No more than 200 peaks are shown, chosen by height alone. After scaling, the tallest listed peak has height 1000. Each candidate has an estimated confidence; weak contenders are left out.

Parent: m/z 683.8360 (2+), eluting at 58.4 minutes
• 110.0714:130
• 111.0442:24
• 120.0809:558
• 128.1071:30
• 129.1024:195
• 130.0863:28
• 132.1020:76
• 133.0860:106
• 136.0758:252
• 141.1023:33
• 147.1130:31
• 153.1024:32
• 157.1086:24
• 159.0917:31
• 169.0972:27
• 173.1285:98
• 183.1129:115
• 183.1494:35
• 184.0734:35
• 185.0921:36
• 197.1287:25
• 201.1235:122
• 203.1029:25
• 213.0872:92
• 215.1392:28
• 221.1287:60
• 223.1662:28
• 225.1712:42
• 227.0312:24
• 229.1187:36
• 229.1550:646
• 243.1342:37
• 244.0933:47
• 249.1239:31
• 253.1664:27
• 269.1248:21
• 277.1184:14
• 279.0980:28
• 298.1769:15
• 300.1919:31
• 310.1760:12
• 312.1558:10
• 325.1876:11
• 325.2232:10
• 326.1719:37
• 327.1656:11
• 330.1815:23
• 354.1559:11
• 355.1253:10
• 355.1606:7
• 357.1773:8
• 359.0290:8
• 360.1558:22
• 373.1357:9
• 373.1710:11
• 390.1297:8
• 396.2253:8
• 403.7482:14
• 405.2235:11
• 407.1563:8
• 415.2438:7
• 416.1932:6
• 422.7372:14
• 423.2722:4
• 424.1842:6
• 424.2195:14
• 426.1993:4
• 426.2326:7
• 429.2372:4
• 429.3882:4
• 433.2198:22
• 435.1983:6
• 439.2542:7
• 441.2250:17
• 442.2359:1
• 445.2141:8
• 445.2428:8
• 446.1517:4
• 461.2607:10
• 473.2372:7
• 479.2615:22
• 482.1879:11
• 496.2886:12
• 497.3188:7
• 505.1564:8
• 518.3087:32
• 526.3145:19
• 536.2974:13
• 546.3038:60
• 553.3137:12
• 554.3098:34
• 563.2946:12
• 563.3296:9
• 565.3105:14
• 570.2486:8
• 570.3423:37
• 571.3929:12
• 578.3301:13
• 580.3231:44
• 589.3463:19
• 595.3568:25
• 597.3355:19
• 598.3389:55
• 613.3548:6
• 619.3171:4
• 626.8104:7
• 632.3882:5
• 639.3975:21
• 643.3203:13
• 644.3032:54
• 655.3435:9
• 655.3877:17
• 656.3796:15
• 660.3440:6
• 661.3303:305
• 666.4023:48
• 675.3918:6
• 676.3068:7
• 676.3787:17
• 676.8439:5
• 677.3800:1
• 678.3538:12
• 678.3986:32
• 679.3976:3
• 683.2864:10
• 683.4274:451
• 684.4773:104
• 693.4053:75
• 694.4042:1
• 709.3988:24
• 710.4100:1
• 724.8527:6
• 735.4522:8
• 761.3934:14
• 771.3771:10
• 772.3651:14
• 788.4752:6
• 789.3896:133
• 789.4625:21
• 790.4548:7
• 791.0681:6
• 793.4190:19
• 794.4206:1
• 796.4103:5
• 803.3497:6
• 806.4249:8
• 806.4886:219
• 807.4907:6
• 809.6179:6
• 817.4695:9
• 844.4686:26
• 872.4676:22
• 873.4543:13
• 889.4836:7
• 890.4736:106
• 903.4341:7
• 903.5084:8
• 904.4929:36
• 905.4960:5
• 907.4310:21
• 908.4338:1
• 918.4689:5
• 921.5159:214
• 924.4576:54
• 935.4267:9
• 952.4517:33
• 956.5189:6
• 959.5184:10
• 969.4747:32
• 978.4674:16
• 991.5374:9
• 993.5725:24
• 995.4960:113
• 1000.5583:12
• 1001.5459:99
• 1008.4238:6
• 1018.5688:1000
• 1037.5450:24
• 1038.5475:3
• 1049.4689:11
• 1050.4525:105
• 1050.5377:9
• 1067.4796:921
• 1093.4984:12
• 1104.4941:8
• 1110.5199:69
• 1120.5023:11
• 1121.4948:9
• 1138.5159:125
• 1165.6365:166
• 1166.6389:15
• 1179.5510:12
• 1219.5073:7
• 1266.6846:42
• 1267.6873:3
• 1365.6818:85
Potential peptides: {"REFLDQYDAPL": "99%"}
Elemental formula: C62H91N15O20
Protein's organism: Homo sapiens
Neutral mass: 1365.657 Da
Stretches of unproven order: R1-F3
Assignments:
F immonium: 120.0809
y1+: 132.1020
Y immonium: 136.0758
AP-CO internal: 141.1023
AP internal: 169.0972
LD internal: 229.1187
y2+: 229.1550
DQ internal: 244.0933
EF-CO internal: 249.1239
b2-NH3+: 269.1248
EF internal: 277.1184
YD internal: 279.0980
y3+: 300.1919
LDQ internal: 357.1773
a3+: 405.2235
DQY internal: 407.1563
b3-NH3+: 416.1932
b3+: 433.2198
a4+: 518.3087
b4+: 546.3038
b5-H2O+: 643.3203
b5-NH3+: 644.3032
b5+: 661.3303
a6+: 761.3934
b6-H2O+: 771.3771
b6-NH3+: 772.3651
b6+: 789.3896
y7-H2O+: 803.3497
a7+: 924.4576
b7-NH3+: 935.4267
b7+: 952.4517
b8-H2O+: 1049.4689
b8-NH3+: 1050.4525
b8+: 1067.4796
a9+: 1110.5199
b9-H2O+: 1120.5023
b9+: 1138.5159
Another precursor seems to contribute: VTFPDIIRNYK (2+, m/z 683.38): y1+ 147.1130, b2+ 201.1235, y2+ 310.1760, y3+ 424.2195, b4+ 445.2428, y4+ 580.3231, y5+ 693.4053, y6+ 806.4886, y7+ 921.5159, y8+ 1018.5688, y9+ 1165.6365, y10+ 1266.6846

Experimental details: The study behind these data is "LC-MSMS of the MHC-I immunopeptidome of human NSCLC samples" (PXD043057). The biological material was derived from Homo sapiens. Sample conditions: material: lung tumor tissue; clinical group: non-small cell lung carcinoma; extract: MHC class I immunoprecipitation (W6/32), eluted peptides. Undigested sample; no protease applied. The instrument was orbitrap.